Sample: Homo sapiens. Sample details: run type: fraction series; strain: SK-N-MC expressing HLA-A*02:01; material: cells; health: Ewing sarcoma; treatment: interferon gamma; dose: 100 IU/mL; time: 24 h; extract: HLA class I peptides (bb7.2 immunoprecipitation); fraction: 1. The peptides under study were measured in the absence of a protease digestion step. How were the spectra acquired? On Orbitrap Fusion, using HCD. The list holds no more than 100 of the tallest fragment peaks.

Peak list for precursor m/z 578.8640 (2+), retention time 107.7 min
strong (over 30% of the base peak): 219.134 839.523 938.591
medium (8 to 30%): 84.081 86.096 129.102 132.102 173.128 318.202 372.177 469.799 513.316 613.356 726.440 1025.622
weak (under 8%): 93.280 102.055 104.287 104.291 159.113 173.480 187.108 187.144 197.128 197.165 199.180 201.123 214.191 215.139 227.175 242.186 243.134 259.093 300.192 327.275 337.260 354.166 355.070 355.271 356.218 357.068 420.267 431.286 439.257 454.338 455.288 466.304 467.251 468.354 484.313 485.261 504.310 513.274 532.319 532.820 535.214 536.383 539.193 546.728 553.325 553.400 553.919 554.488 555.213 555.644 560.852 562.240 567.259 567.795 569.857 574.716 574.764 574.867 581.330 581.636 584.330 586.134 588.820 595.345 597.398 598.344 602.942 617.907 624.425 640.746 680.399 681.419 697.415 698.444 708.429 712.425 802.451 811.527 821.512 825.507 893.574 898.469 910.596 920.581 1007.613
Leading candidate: KLLEELLVSL (prob. 0.99)
Cleavages seen: 8 of 9; From protein: Golgin-45 (BLZF1, Q9H2G9); Residues: 266-275; Organism: Homo sapiens
Interpreted peaks: 84.081 Imm-K-NH3 | 86.096 Imm-L/I | 102.055 Imm-E | 132.102 y1 | 159.113 VS-CO internal | 187.108 VS internal | 199.180 LL-CO internal | 201.123 y2-H2O | 214.191 a2 | 215.139 LE-CO internal | 219.134 y2 | 227.175 LL internal | 242.186 b2 | 243.134 LE internal | 259.093 EE internal | 300.192 y3-H2O | 318.202 y3 | 327.275 a3 | 337.260 b3-H2O | 354.166 LEE-H2O internal | 355.271 b3 | 356.218 LLE internal | 372.177 LEE internal | 420.267 b7++ | 431.286 y4 | 455.288 ELLV internal | 466.304 b4-H2O | 469.799 b8++ | 484.313 b4 | 485.261 LLEE internal | 504.310 b9-H2O++ | 513.316 b9++ | 569.857 p-H2O++ | 595.345 b5-H2O | 613.356 b5 | 698.444 a6 | 708.429 b6-H2O | 726.440 b6 | 802.451 y7 | 811.527 a7 | 821.512 b7-H2O | 839.523 b7 | 910.596 a8 | 920.581 b8-H2O | 938.591 b8 | 1007.613 b9-H2O | 1025.622 b9